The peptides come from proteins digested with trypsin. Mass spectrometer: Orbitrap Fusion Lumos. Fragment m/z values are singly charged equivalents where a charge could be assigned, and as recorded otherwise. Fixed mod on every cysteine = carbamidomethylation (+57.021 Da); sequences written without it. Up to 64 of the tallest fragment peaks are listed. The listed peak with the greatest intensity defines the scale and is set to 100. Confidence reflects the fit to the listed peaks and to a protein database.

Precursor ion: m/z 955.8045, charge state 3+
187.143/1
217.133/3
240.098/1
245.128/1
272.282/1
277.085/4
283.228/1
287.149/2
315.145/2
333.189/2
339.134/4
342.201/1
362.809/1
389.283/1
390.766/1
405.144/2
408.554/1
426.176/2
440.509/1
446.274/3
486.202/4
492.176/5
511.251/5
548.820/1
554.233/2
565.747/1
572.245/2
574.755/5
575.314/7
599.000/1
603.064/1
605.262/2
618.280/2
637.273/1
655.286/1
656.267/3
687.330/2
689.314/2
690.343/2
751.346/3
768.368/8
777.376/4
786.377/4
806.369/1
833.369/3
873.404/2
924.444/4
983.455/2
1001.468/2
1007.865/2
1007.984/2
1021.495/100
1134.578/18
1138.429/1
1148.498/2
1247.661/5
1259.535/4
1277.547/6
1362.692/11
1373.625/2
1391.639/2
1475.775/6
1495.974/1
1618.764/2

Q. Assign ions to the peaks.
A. {"internal PF-CO": 217.133, "internal PF": 245.128, "internal M[Oxidation]E": 277.085, "a2": 287.149, "b2": 315.145, "y3": 333.189, "internal LLD": 342.201, "internal QM[Oxidation]E": 405.144, "b3-NH3": 426.176, "y4": 446.274, "internal SQM[Oxidation]E": 492.176, "y9++": 511.251, "b4-H2O": 554.233, "b4": 572.245, "y5": 575.314, "b5-H2O": 655.286, "b5-NH3": 656.267, "internal PFSDEL": 689.314, "y6": 690.343, "b6-H2O": 768.368, "y7": 777.376, "b6": 786.377, "b7": 873.404, "y8": 924.444, "b8-H2O": 983.455, "b8": 1001.468, "y9": 1021.495, "y10": 1134.578, "b9": 1148.498, "y11": 1247.661, "b10-H2O": 1259.535, "b10": 1277.547, "y12": 1362.692, "y13": 1475.775}

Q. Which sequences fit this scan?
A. QWQETLSQM[Oxidation]ELLDLLPFSDELSAR
Assignment confidence: almost certain

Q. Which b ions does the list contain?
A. b2, b4, b6, b7, b8, b9 and b10.

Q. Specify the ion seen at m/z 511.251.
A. Ion: y9++. m/z: 511.251. Corresponds to the last 9 residues (PFSDELSAR), charge 2+.

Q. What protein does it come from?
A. Nucleoporin NIC96 (NIC96, P34077), residues 731 to 754.